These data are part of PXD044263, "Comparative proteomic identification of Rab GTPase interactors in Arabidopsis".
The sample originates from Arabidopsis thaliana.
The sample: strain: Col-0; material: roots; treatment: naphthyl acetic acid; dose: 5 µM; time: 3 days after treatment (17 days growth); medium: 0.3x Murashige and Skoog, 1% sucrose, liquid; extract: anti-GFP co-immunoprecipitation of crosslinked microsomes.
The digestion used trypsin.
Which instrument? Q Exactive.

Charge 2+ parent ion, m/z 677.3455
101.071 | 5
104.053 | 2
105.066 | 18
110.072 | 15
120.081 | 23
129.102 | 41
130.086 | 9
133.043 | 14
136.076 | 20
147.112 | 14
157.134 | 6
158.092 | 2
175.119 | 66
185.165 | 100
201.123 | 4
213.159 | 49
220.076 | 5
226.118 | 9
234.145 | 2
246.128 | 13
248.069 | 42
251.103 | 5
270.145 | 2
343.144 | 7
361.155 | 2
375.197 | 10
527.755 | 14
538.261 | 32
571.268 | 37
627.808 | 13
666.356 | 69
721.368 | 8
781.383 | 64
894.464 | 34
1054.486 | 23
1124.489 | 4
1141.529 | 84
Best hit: VLSC(+57.02)IDKYAER (prob. 99%)
PTMs: carbamidomethylation on C4; Molecular formula: C58H96N16O19S; Calculated monoisotopic mass: 1352.6758 Da; Error: +0.5 ppm; Explained intensity: 80%; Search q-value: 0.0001; Precursor neutral mass: 1352.676 Da
Labelled peaks: a2 = 185.165; y9 = 1141.529; y5 = 666.356; y1 = 175.119; y6 = 781.383; b2 = 213.159; SC(+57.02) internal = 248.069; y9 2+ = 571.268; y7 = 894.464; y4 = 538.261; y8 = 1054.486; imm(Y) = 136.076; y8 2+ = 527.755; imm(C(cam)) = 133.043; y10 2+ = 627.808; y3 = 375.197; LSC(+57.02)-H2O internal = 343.144; SC(+57.02)-CO internal = 220.076; y9-NH3 = 1124.489; LS internal = 201.123; y1-NH3 = 158.092; LSC(+57.02) internal = 361.155